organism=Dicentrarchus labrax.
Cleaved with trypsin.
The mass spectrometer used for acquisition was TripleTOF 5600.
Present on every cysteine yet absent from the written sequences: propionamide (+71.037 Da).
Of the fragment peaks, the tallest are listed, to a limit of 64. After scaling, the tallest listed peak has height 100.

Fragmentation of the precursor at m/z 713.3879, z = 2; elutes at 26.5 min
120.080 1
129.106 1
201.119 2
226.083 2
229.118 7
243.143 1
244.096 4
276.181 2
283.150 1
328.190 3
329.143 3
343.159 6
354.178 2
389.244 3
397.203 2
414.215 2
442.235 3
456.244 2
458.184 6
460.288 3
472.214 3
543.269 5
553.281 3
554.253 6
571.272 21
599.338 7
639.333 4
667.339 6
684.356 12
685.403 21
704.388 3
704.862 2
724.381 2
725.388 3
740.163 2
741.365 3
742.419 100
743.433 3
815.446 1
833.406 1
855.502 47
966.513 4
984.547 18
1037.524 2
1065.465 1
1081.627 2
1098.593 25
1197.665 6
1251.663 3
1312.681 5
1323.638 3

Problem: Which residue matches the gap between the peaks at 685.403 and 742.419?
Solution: The residue mass of glycine (G) is 57.021, which matches the gap of 57.016.

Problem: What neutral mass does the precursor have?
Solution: Evaluating 2 × (m/z − 1.00728) gives 1424.761 Da.

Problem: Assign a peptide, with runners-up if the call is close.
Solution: IDVNEIGPQALTR
ID confidence: near certain

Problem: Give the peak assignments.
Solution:
229.118,b2
328.190,b3
329.143,int DVN
343.159,int VNE
354.178,int GPQA
389.244,y3
442.235,b4
456.244,int VNEI
460.288,y4
554.253,b5-NH3
571.272,b5
599.338,y11++
667.339,b6-NH3
684.356,b6
685.403,y6
704.388,prec-H2O++
704.862,prec-NH3++
725.388,y7-NH3
741.365,b7
742.419,y7
855.502,y8
984.547,y9
1037.524,b10
1098.593,y10
1197.665,y11
1251.663,b12
1312.681,y12